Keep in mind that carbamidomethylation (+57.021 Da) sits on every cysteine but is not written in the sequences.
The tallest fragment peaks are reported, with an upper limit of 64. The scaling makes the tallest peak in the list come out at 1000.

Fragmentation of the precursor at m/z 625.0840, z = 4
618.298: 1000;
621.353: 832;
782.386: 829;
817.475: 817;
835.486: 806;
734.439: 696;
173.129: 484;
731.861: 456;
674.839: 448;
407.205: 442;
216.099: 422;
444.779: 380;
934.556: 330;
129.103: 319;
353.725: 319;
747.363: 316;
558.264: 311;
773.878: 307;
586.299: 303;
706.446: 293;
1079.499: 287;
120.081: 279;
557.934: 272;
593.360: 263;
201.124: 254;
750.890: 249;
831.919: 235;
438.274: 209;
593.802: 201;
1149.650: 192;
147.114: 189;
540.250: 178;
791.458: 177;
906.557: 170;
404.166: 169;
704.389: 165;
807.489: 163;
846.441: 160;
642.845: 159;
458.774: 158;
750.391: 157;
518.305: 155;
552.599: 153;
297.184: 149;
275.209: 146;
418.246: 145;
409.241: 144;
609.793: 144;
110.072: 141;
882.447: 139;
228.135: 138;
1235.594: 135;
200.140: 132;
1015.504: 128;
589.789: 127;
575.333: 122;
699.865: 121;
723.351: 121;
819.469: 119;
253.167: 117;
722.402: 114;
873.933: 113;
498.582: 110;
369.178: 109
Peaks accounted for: {"imm. H": 110.072, "imm. F": 120.081, "y1-H2O": 129.103, "y1": 147.114, "int TV-CO": 173.129, "int NL-CO": 200.140, "int TV": 201.124, "int TN": 216.099, "int NL": 228.135, "b2-NH3": 253.167, "y2": 275.209, "b7-H2O²⁺": 409.241, "b7²⁺": 418.246, "y3": 438.274, "b8-H2O²⁺": 458.774, "b9²⁺": 518.305, "y8²⁺": 540.250, "y4": 575.333, "y10-CH4SO²⁺": 586.299, "y9²⁺": 589.789, "a5": 593.360, "y10²⁺": 618.298, "b5": 621.353, "y11-CH4SO²⁺": 642.845, "y11²⁺": 674.839, "y12-CH4SO²⁺": 699.865, "a6": 706.446, "y12-NH3²⁺": 723.351, "y12²⁺": 731.861, "b6": 734.439, "y13-CH4SO²⁺": 750.391, "y13-CH4SO²⁺ isotope": 750.890, "y13-NH3²⁺": 773.878, "y13²⁺": 782.386, "a7": 807.489, "b7-H2O": 817.475, "y14²⁺": 831.919, "b7": 835.486, "y15-NH3²⁺": 873.933, "y15²⁺": 882.447, "a8": 906.557, "b8": 934.556, "y8-CH4SO": 1015.504, "y8": 1079.499, "b10": 1149.650, "y10": 1235.594}
Sequence: IRFGFLTVTNLGVENM(ox)NHYKK
How sure: 0.99
PTMs: oxidation on M16
Calculated monoisotopic mass: 2496.2947 Da
Mass error: +4.9 ppm
Bonds covered: 13 of 20
Protein: Tyrosine-protein phosphatase non-receptor type 9 (PTPN9, P43378)
Location: 424-444
Observed mass: 2496.307 Da

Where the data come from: The sample derives from Homo sapiens. Proteins were subjected to digestion with trypsin. Frag. method: HCD.